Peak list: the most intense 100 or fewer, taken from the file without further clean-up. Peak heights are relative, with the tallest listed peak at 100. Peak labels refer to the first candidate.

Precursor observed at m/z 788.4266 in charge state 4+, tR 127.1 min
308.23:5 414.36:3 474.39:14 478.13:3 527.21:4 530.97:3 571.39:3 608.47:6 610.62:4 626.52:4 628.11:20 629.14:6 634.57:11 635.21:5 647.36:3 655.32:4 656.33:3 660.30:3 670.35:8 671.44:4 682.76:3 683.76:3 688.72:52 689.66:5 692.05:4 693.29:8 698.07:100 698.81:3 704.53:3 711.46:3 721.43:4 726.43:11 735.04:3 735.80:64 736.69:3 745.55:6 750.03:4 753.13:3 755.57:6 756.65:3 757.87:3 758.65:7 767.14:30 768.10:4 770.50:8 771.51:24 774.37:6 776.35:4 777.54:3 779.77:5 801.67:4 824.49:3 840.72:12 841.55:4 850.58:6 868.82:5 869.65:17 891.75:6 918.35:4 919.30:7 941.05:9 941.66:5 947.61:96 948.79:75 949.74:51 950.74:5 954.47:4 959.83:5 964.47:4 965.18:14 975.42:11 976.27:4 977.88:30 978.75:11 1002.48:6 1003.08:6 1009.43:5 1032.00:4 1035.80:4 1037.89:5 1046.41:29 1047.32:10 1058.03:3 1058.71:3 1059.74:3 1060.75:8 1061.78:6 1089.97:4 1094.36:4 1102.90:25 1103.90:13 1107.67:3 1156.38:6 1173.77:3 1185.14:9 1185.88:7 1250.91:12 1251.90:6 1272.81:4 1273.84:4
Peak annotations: 474.39 (y8²⁺), 571.39 (b5), 608.47 (y5), 628.11 (y11²⁺), 634.57 (y16³⁺), 670.35 (b6), 671.44 (b6 iso1), 698.07 (b19³⁺), 735.80 (b20³⁺), 771.51 (y20³⁺), 840.72 (b8), 841.55 (b8 iso1), 850.58 (y7), 947.61 (y8), 977.88 (b18²⁺), 1046.41 (b19²⁺), 1060.75 (y9), 1061.78 (y9 iso1), 1102.90 (b20²⁺), 1250.91 (b12), 1251.90 (b12 iso1)
Top hit: (carb)-GRVSQVLGPVVDVRFEDGHLPEIYNAIK
Probability correct: 75%
Lower-ranked matches: none close

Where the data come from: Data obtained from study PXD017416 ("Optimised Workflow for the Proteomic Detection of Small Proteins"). The sample was obtained from Bacillus subtilis subsp. subtilis str. 168. Sample conditions: strain: 168 trp+; material: cells; extract: Lys-C digest; method: LTQ Orbitrap Elite, CID. Fragmentation was done with CID. Low-resolution MS/MS; allow 0.5 m/z on fragment masses.